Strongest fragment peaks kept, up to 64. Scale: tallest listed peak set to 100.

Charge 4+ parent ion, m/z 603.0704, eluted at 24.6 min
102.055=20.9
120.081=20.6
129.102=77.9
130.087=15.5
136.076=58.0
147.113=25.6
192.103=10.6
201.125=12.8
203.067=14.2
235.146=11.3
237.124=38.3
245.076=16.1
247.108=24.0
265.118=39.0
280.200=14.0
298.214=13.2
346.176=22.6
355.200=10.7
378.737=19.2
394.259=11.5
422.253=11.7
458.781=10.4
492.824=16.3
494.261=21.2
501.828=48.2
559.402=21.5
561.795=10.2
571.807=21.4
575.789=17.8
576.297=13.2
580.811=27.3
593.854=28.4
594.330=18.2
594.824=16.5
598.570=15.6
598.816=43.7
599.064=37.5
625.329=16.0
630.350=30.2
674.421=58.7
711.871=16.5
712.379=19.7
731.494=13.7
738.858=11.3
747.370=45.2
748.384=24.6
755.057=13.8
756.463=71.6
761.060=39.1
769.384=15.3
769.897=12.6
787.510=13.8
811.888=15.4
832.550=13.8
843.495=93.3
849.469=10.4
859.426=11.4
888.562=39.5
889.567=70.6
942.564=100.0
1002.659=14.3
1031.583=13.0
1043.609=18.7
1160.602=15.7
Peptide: KPEKLEFDYVEDEIDGKKVK (99%)
Chemical formula: C109H173N25O36
Calculated monoisotopic mass: 2408.2475 Da
Error: +2.1 ppm
Source protein: Archaeal glutamate synthase [NADPH] (gltB, Q6M137)
Protein positions: 141-160
Protein's organism: Methanococcus maripaludis
Measured neutral mass: 2408.252 Da
Fragment matches:
y1 147.113
y5 559.402
y5 2+ 280.200
y6 674.421
y7 787.510
y7 2+ 394.259
y8 2+ 458.781
y9 1031.583
y10 1160.602
y10 2+ 580.811
y11 2+ 630.350
y12 2+ 711.871
y13 2+ 769.384
y19 3+ 761.060
b3 355.200
b8 2+ 494.261
b9 2+ 575.789
b10 2+ 625.329
b12 2+ 747.370
b13 2+ 811.888
b19 3+ 755.057
y1-H2O 129.102
y1-NH3 130.087
y10-H2O 2+ 571.807
b12-NH3 2+ 738.858
b14-H2O 2+ 859.426
precursor-H2O 4+ 598.570
precursor-NH3 4+ 598.816
imm E 102.055
imm F 120.081
imm Y 136.076
precursor-NH3 4+ isotope 599.064
y12 2+ isotope 712.379
Further peaks fit a co-eluting peptide: YTVSPNVSVLK (2+), giving b2 265.118, y7 756.463, y8 843.495, y9 942.564, y10 1043.609

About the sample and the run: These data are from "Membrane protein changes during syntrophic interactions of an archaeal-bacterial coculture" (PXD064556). Species in the dataset: Nitratidesulfovibrio vulgaris str. Hildenborough and Methanococcus maripaludis S2. Sample details: treatment: monoculture; material: whole cells; medium: CCMA medium, anaerobic, 37 °C; time: stationary phase. Proteolysis: trypsin. How were the spectra acquired? On Orbitrap Exploris 480, using HCD.